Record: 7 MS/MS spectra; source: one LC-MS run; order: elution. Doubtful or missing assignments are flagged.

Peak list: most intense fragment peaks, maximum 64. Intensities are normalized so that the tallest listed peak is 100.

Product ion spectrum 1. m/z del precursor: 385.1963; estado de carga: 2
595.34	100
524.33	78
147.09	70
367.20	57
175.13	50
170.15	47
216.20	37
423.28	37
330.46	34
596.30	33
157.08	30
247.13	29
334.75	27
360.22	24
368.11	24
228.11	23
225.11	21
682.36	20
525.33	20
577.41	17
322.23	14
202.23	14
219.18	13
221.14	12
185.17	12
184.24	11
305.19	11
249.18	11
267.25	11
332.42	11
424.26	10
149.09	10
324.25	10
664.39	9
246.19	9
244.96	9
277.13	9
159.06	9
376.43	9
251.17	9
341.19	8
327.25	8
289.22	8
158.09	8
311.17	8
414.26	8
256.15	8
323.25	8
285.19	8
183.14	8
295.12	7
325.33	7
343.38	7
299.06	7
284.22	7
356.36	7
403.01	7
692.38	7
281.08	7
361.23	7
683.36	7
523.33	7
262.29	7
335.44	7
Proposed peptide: SSATTFR
Match confidence: high
Other candidates: none in contention
Intensity explained: 45% | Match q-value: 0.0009
Fragment annotation: a2 at 147.09, b2-H2O at 157.08, y1 or b2 at 175.13, b3-H2O at 228.11, b3 at 246.19, y2-NH3 at 305.19, y2 at 322.23, precursor-H2O²⁺ at 376.43, y3 at 423.28, y3 M+1 at 424.26, y4 at 524.33, y4 M+1 at 525.33, y5 at 595.34, y5 M+1 at 596.30, y6-H2O at 664.39, y6 at 682.36, y6 M+1 at 683.36

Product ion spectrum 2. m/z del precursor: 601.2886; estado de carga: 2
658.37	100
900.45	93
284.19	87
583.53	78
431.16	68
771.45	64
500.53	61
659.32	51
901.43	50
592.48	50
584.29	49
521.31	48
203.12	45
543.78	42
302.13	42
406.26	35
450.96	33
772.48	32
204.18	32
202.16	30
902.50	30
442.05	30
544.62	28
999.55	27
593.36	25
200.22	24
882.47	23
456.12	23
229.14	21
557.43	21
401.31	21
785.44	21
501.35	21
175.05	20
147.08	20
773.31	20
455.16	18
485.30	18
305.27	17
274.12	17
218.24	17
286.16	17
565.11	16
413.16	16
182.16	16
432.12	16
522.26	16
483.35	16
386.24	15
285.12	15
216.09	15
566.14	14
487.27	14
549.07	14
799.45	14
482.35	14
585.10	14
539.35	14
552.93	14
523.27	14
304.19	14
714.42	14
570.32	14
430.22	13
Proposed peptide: DSVQ[+0.9840]IHDTTGK
Match confidence: high
Other candidates: none in contention
Intensity explained: 59% | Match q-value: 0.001
Fragment annotation: y1 at 147.08, a2 at 175.05, b2 at 203.12, y2 at 204.18, a3 at 274.12, b3-H2O at 284.19, b3 at 302.13, y3 at 305.27, y7²⁺ at 386.24, y4 at 406.26, b4-H2O at 413.16, b4 at 431.16, b4 M+1 at 432.12, y8²⁺ at 450.96, y9²⁺ at 500.53, y5 at 521.31, y5 M+1 at 522.26, y10²⁺ at 543.78, precursor-H2O²⁺ at 592.48, y6 at 658.37, y6 M+1 at 659.32, y7 at 771.45, y7 M+1 at 772.48, y8-H2O at 882.47, y8 at 900.45, y8 M+1 at 901.43, y9 at 999.55

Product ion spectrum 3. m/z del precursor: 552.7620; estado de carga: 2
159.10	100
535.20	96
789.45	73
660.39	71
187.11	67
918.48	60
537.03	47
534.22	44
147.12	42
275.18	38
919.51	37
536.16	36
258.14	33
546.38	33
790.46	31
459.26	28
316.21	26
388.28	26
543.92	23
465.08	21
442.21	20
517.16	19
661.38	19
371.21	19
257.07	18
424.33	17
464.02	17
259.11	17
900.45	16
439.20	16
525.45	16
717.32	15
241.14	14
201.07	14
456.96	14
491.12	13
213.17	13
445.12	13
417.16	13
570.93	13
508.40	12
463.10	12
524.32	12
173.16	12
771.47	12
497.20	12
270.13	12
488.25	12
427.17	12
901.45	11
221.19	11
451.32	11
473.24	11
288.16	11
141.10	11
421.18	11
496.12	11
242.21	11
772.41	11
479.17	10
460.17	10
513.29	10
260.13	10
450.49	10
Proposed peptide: N[+0.9840]AEENSAIQK
Match confidence: high
Other candidates: none in contention
Intensity explained: 54% | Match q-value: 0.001
Fragment annotation: y1 at 147.12, a2 at 159.10, b2 at 187.11, y2-NH3 at 258.14, y2 at 275.18, a3 at 288.16, b3 at 316.21, y3-NH3 at 371.21, y3 at 388.28, a4 at 417.16, b4-H2O at 427.17, b4 at 445.12, y4 at 459.26, y4 M+1 at 460.17, precursor-H2O²⁺ at 543.92, y5 at 546.38, y6 at 660.39, y6 M+1 at 661.38, b7 at 717.32, y7 at 789.45, y7 M+1 at 790.46, y8-H2O at 900.45, y8 at 918.48, y8 M+1 at 919.51

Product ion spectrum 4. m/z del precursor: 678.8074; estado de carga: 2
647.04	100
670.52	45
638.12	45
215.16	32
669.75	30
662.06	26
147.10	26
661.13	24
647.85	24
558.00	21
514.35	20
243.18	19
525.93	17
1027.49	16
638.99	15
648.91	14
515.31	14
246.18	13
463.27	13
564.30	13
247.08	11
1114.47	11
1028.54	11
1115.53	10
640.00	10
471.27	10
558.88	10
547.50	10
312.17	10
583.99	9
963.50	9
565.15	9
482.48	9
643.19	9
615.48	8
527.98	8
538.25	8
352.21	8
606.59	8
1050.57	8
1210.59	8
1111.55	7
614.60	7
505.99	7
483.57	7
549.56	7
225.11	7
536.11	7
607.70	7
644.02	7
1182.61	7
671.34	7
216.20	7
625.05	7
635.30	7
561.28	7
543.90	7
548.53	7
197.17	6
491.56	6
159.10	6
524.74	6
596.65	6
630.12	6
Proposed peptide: ELSPDGTM[+15.9949]NQVK and a sodium ion in place of a proton (+21.982 Da), position not fixed by the fragments
Match confidence: fairly high
Other candidates: none in contention
Fragment annotation: y1 at 147.10, a2 at 215.16, b2-H2O at 225.11, b2 at 243.18, y2 at 246.18, b3-H2O at 312.17, y4-NH3 at 471.27, y9²⁺ at 514.35, y10²⁺ at 558.00, b5 at 564.30, y5 at 635.30, precursor-H2O²⁺ at 669.75, y9 at 1027.49, y9 M+1 at 1028.54, b10 at 1111.55, y10 at 1114.47, a11 at 1182.61

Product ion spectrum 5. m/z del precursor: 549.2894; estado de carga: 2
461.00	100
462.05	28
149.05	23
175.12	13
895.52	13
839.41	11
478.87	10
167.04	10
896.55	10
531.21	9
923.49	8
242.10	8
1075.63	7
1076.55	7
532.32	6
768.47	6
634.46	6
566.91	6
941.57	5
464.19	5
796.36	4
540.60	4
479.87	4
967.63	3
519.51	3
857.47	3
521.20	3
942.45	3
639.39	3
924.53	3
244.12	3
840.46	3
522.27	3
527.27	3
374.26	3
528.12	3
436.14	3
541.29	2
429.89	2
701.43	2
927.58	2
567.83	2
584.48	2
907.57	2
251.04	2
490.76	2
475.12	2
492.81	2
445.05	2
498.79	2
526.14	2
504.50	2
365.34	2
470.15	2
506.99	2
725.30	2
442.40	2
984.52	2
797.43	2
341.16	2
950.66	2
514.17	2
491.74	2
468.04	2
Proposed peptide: LQAEIFQAR, carrying a sodium ion in place of a proton (+21.982 Da) at an undetermined site
Match confidence: low
Other candidates: none in contention
Fragment annotation: y1 at 175.12, b2 at 242.10, y3 at 374.26, b4 at 464.19, y4 at 521.20, y5 at 634.46, y6-NH3 at 768.47, y7-NH3 at 839.41, y7-NH3 M+1 at 840.46, a8 at 895.52, b8 at 923.49, b8 M+1 at 924.53

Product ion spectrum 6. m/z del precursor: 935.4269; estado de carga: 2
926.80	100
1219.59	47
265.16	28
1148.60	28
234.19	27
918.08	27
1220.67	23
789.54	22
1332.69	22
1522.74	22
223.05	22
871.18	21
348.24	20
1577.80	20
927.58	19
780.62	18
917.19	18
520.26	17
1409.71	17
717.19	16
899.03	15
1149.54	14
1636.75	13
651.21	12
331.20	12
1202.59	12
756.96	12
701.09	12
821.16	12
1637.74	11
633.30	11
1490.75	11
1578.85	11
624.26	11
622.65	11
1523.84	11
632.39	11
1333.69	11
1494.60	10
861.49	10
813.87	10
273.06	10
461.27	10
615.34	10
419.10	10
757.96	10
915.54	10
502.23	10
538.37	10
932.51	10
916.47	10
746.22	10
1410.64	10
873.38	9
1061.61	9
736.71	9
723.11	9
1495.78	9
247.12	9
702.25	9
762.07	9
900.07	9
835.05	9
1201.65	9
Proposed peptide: EYSGTIASEANTYLNSK with a sodium ion in place of a proton (+21.982 Da); the site is not settled
Match confidence: fairly high
Other candidates: none in contention
Fragment annotation: y2 at 234.19, a2 at 265.16, y3-NH3 at 331.20, y3 at 348.24, y4 at 461.27, b5-H2O at 520.26, b5 at 538.37, y5 at 624.26, b6-H2O at 633.30, b6 at 651.21, y15²⁺ at 789.54, y16²⁺ at 871.18, precursor-H2O²⁺ at 926.80, y9 at 1061.61, y10 at 1148.60, y10 M+1 at 1149.54, y11-NH3 at 1202.59, y11 at 1219.59, y11 M+1 at 1220.67, y12 at 1332.69, y12 M+1 at 1333.69, b13 at 1409.71, b13 M+1 at 1410.64, y14 at 1490.75, b14 at 1522.74, b14 M+1 at 1523.84, y15 at 1577.80, y15 M+1 at 1578.85, b15 at 1636.75, b15 M+1 at 1637.74

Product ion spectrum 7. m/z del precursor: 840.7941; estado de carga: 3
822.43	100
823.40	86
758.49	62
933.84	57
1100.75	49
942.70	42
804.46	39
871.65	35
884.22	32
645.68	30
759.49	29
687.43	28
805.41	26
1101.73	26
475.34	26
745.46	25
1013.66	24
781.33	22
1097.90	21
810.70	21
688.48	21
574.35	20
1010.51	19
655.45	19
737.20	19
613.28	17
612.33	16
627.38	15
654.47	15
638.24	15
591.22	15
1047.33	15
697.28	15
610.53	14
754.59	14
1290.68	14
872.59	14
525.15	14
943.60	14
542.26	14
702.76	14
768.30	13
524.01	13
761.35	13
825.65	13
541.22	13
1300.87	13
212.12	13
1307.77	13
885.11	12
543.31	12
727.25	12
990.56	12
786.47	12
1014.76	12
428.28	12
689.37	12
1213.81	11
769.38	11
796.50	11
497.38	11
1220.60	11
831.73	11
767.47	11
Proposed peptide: unassigned

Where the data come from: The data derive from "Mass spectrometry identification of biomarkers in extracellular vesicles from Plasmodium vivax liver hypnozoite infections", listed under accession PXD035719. Experimental condition: material: plasma extracellular vesicles. The sample was digested using trypsin. Note that the data were acquired on Orbitrap Fusion Lumos with HCD fragmentation. MS2 resolution: low (0.5 m/z tolerance).